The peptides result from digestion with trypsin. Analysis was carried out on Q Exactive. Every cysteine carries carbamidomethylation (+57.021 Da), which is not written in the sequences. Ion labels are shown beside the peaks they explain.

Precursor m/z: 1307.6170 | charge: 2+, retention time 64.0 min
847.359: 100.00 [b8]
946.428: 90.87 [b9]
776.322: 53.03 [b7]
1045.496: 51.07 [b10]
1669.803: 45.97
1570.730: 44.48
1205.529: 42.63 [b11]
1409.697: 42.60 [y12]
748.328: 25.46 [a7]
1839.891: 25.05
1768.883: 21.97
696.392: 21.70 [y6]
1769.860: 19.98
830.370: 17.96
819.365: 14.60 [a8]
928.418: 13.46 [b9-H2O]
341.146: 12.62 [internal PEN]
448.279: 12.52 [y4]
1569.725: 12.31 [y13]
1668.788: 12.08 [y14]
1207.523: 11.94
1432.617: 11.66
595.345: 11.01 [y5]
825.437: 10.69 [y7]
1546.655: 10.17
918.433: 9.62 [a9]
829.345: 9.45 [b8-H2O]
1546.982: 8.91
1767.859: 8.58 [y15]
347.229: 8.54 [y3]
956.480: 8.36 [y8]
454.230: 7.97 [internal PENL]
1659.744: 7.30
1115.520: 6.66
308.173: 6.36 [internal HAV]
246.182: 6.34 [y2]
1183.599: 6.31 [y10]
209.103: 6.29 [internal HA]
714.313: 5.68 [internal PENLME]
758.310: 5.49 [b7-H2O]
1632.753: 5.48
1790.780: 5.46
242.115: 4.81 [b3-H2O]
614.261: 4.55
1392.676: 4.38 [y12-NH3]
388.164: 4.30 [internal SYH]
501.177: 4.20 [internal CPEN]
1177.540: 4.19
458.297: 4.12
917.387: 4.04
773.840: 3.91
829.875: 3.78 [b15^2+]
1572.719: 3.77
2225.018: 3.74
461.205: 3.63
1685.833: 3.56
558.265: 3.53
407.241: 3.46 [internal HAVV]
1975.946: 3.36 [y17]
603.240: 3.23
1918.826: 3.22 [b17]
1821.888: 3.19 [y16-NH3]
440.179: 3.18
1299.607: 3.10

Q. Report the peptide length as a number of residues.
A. Number of residues: 23.

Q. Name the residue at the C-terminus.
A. Lysine, written K.

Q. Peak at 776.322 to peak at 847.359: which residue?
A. Gap: 71.037 | Match: alanine (A) | Residue mass: 71.037

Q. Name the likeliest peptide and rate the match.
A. STAESYHAVVCPENLMETFTTVK (99%)

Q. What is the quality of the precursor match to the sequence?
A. Calculated m/z: 1307.6118; error: +4.0 ppm.

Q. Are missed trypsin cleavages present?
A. No.

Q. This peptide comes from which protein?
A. PTS sugar transporter subunit IIB (FUT82_11200, A0A0B7GUK2, Treponema phagedenis), residues 45 to 67.

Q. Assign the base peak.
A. For m/z 847.359, the assignment is b8: the first 8 residues (STAESYHA), charge 1+.